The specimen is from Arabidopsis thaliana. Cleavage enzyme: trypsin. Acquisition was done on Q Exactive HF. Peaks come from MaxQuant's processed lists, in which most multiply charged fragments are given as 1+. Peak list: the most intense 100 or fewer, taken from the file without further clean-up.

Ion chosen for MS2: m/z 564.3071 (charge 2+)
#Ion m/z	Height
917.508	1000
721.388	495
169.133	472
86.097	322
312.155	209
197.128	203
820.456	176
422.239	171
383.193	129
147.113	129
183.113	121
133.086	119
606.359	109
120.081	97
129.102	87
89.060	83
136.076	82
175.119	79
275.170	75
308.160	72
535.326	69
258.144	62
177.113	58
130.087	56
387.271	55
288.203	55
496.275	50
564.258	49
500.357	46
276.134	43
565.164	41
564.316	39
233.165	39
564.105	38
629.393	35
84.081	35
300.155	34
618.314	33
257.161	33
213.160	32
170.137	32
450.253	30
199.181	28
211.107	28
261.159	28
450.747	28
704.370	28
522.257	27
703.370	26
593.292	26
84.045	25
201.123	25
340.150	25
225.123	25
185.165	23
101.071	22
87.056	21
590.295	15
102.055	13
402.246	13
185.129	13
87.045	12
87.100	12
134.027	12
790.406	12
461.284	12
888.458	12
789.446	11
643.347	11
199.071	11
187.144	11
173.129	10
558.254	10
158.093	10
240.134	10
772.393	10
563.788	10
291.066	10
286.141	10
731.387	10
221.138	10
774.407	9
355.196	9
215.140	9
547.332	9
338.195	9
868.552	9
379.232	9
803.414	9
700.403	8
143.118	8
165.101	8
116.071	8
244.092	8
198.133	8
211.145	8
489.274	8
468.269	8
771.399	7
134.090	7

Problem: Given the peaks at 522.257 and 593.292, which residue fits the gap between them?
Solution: It works out to 71.035, which fits alanine (A) (residue mass 71.037).

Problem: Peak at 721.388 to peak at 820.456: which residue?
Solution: gap=99.068; residue=valine (V); residue mass=99.068

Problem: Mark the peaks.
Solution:
* 917.508 = y8
* 721.388 = y6
* 169.133 = VP-CO internal
* 86.097 = imm L/I
* 312.155 = PVD internal
* 197.128 = VP internal
* 820.456 = y7
* 422.239 = y3
* 383.193 = PVDA internal
* 147.113 = y1
* 183.113 = a2
* 606.359 = y5
* 120.081 = imm F
* 129.102 = y1-H2O
* 275.170 = y2
* 308.160 = b3
* 535.326 = y4
* 258.144 = y2-NH3
* 130.087 = y1-NH3
* 496.275 = PVDAI internal
* 276.134 = FQ internal
* 233.165 = IF-CO internal
* 84.081 = imm K-NH3
* 300.155 = DAI internal
* 257.161 = y2-H2O
* 170.137 = VP-CO internal isotope
* 450.253 = y8-H2O^2+
* 211.107 = b2
* 261.159 = IF internal
* 450.747 = y8-NH3^2+
* 522.257 = b5
* 703.370 = y6-H2O
* 593.292 = b6
* 84.045 = a1
* 101.071 = imm Q
* 185.129 = AI internal
* 87.100 = imm L/I isotope
* 643.347 = PVDAIF internal
* 286.141 = VDA internal
* 198.133 = VP internal isotope

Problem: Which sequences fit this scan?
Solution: [-17.0265]-QVPVDAIFQK
Est. probability: 0.99

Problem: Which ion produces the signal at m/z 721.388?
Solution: The peak at m/z 721.388 belongs to y6, i.e. the last 6 residues (DAIFQK), charge 1+.

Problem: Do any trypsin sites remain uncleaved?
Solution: Zero.